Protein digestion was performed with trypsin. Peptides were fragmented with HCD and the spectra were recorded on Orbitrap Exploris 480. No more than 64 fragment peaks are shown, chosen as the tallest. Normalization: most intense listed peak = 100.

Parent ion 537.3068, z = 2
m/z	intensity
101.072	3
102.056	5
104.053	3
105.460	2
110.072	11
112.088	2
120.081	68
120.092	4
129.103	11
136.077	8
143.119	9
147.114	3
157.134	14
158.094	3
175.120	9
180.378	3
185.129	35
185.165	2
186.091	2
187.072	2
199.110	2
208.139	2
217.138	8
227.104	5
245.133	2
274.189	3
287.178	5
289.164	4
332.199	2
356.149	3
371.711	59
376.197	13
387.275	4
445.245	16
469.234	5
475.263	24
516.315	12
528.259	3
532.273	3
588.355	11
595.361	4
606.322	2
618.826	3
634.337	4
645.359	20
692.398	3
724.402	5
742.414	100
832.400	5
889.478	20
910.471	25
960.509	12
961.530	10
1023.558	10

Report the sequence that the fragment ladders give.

Precursor m/z 537.3068 at 2+ works out to 1072.599 Da neutral mass.

y series, read from the C-terminus, starting from water plus a proton (19.018):
y1 175.120: +156.102 = R
y2 274.189: +99.069 = V
y3 387.275: +113.086 = L/I
y4 516.315: +129.040 = E
y5 645.359: +129.044 = E
y6 742.414: +97.055 = P
y7 889.478: +147.064 = F
y8 960.509: +71.031 = A
Delta mass, final y ion to intact peptide (MH+): 113.10 = L/I

From the N-terminus, the b series, with one proton (1.007) as its origin:
b2 185.129: +184.122 = a gap that may be A + L/I (this step gives no order)
b3 332.199: +147.070 = F

Assigned peptide LAFPEELVR, theoretical mass 1072.592 Da. The masses do not tell L from I, so that choice is not read from the ladders.

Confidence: near certain
Matched peaks:
| m/z | ion |
|---|---|
| 102.056 | immonium E |
| 112.088 | immonium R-NH3 |
| 120.081 | immonium F |
| 157.134 | a2 |
| 158.094 | y1-NH3 |
| 175.120 | y1 |
| 185.129 | b2 |
| 199.110 | internal PE-CO |
| 227.104 | internal PE |
| 274.189 | y2 |
| 332.199 | b3 |
| 356.149 | internal PEE |
| 371.711 | y6^2 |
| 387.275 | y3 |
| 445.245 | y7^2 |
| 469.234 | internal PEEL |
| 516.315 | y4 |
| 645.359 | y5 |
| 724.402 | y6-H2O |
| 742.414 | y6 |
| 889.478 | y7 |
| 960.509 | y8 |